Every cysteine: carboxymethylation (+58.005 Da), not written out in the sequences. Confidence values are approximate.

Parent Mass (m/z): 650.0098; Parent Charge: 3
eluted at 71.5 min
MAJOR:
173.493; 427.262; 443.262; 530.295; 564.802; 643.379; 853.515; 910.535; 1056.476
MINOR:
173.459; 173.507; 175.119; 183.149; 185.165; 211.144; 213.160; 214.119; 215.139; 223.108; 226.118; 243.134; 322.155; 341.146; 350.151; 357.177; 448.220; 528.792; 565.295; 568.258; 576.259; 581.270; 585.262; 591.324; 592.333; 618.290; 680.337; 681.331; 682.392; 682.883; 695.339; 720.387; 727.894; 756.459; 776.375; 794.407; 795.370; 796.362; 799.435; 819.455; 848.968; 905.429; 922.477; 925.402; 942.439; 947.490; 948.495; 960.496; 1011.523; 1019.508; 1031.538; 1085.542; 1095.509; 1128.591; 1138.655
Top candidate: VNAGDQPGADLGPLISPQAK
Confidence in the match: 99%
Chemical formula: C84H138N24O29; Monoisotopic mass: 1947.0062 Da; Error: +0.7 ppm; Backbone bonds with an ion: 10 of 19; Order not fixed by the main ion series: V1-N2, A3-Q6, P7-A9, P17-K20
Peaks accounted for: 214.119 b2, 226.118 internal-PGA, 341.146 internal-DQP, 357.177 internal-GADL, 427.262 y8^2, 443.262 y4, 530.295 y5, 585.262 b6, 643.379 y6, 756.459 y7, 853.515 y8, 910.535 y9, 925.402 b10, 1095.509 b12, 1138.655 y11

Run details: The sample analysed here came from Sus scrofa. enzyme=trypsin. Spectra were acquired on Orbitrap Fusion.